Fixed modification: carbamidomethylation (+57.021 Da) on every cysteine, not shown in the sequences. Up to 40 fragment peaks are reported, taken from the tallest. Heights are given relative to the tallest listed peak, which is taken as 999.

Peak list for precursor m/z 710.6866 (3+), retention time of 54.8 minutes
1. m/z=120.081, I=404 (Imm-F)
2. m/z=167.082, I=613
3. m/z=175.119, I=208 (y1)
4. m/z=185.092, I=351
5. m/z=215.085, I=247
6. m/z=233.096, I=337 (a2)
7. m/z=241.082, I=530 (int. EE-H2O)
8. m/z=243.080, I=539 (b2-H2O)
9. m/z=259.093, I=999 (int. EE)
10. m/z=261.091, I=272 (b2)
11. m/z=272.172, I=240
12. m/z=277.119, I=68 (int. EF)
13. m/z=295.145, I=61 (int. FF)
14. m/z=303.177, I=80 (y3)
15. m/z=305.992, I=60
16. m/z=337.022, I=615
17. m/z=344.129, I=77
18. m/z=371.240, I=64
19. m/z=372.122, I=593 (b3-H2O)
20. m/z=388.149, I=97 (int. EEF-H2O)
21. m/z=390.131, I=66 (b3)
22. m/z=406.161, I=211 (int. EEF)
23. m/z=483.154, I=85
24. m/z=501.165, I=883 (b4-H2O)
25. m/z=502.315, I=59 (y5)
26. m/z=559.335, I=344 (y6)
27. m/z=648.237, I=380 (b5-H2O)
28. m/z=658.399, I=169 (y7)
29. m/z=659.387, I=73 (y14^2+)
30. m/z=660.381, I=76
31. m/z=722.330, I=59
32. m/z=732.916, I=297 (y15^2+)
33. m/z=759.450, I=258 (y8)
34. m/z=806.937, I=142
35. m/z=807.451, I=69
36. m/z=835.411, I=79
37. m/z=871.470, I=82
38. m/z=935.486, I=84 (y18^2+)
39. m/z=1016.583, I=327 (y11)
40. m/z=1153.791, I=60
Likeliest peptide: EMEEFFSTLGSLTVGAKGAR 0.99
Share of listed intensity explained: 72%; Bond coverage: 11 of 19; Protein match: Rho GTPase-activating protein 22 (ARHGAP22, Q7Z5H3); Protein positions: 676-695; Organism: Homo sapiens; Observed mass: 2129.038 Da

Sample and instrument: The sample originates from Homo sapiens. The sample was digested using trypsin. The fragments were produced by HCD.